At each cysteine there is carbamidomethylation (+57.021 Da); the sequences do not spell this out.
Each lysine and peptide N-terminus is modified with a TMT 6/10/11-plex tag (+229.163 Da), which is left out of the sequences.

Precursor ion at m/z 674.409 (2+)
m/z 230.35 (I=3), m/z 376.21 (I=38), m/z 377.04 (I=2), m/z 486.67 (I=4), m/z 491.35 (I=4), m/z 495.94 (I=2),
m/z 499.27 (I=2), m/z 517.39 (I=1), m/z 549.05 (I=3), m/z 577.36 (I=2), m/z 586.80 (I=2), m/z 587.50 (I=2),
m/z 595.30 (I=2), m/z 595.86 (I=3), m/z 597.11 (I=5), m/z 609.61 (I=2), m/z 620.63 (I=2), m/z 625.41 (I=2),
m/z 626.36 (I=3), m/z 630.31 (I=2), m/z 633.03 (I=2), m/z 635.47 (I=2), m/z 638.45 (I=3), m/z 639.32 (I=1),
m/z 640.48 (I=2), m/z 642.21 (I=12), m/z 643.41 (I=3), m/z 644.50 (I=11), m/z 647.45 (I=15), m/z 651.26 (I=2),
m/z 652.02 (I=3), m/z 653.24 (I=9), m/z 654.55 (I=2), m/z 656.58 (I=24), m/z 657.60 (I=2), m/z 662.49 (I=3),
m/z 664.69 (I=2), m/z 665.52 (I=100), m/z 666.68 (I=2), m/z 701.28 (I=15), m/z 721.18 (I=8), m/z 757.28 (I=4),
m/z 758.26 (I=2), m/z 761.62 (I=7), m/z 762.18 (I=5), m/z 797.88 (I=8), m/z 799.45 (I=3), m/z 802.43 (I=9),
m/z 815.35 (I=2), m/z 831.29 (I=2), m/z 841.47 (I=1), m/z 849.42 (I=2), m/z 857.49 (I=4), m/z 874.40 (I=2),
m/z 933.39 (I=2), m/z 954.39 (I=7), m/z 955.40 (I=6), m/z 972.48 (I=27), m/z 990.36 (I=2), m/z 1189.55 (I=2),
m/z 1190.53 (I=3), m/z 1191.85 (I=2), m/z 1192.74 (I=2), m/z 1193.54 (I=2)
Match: IRSDRDK
Confidence: good
Modifications: only the fixed ones
Theoretical neutral mass: 1346.8036 Da
Explained intensity: 52%
Cleavages seen: 3 of 6
Source protein: Cadherin-2 (Cdh2, P15116)
Species: Mus musculus
Residues the ladder does not order: I1-D4
Explained peaks:
m/z 230.35 (I=3) (none), m/z 376.21 (I=38) (y1), m/z 377.04 (I=2) (y1 iso1), m/z 486.67 (I=4) (none), m/z 491.35 (I=4) (y2), m/z 495.94 (I=2) (none),
m/z 499.27 (I=2) (none), m/z 517.39 (I=1) (none), m/z 549.05 (I=3) (none), m/z 577.36 (I=2) (none), m/z 586.80 (I=2) (none), m/z 587.50 (I=2) (none),
m/z 595.30 (I=2) (none), m/z 595.86 (I=3) (none), m/z 597.11 (I=5) (none), m/z 609.61 (I=2) (none), m/z 620.63 (I=2) (none), m/z 625.41 (I=2) (none),
m/z 626.36 (I=3) (none), m/z 630.31 (I=2) (y3-NH3), m/z 633.03 (I=2) (none), m/z 635.47 (I=2) (none), m/z 638.45 (I=3) (none), m/z 639.32 (I=1) (none),
m/z 640.48 (I=2) (none), m/z 642.21 (I=12) (none), m/z 643.41 (I=3) (none), m/z 644.50 (I=11) (none), m/z 647.45 (I=15) (y3), m/z 651.26 (I=2) (none),
m/z 652.02 (I=3) (none), m/z 653.24 (I=9) (none), m/z 654.55 (I=2) (none), m/z 656.58 (I=24) (none), m/z 657.60 (I=2) (none), m/z 662.49 (I=3) (none),
m/z 664.69 (I=2) (none), m/z 665.52 (I=100) (prec-H2O^2), m/z 666.68 (I=2) (none), m/z 701.28 (I=15) (b4), m/z 721.18 (I=8) (none), m/z 757.28 (I=4) (none),
m/z 758.26 (I=2) (none), m/z 761.62 (I=7) (none), m/z 762.18 (I=5) (none), m/z 797.88 (I=8) (none), m/z 799.45 (I=3) (none), m/z 802.43 (I=9) (none),
m/z 815.35 (I=2) (none), m/z 831.29 (I=2) (none), m/z 841.47 (I=1) (none), m/z 849.42 (I=2) (none), m/z 857.49 (I=4) (b5), m/z 874.40 (I=2) (none),
m/z 933.39 (I=2) (none), m/z 954.39 (I=7) (b6-H2O), m/z 955.40 (I=6) (none), m/z 972.48 (I=27) (b6), m/z 990.36 (I=2) (none), m/z 1189.55 (I=2) (none),
m/z 1190.53 (I=3) (none), m/z 1191.85 (I=2) (none), m/z 1192.74 (I=2) (none), m/z 1193.54 (I=2) (none)

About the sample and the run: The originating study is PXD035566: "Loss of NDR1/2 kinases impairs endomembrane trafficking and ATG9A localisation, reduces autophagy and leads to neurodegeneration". Sample from Mus musculus. The study asks how loss of the kinases NDR1 and NDR2 in neurons affects brain proteostasis, endocytosis and autophagy. Hippocampi from five neuron-specific Ndr1/2 double knockout mice and five control littermates at postnatal day 20 were TMT 10-plex labelled and analysed for total proteome and phosphoproteome. Only two runs are deposited: one high-pH fraction of the total proteome acquired with two fragmentation methods. The sample: strain: C57BL/6J background; material: hippocampus; time: postnatal day 20; extract: total proteome (phospho-enrichment flow-through), high-pH reversed-phase fraction; tmt mix: 5 control and 5 Ndr1/2 double knockout hippocampi; fraction: high-pH fraction 4. Digest: trypsin. Acquisition: CID on Orbitrap Eclipse. The fragment scans are low resolution (about ±0.5 m/z).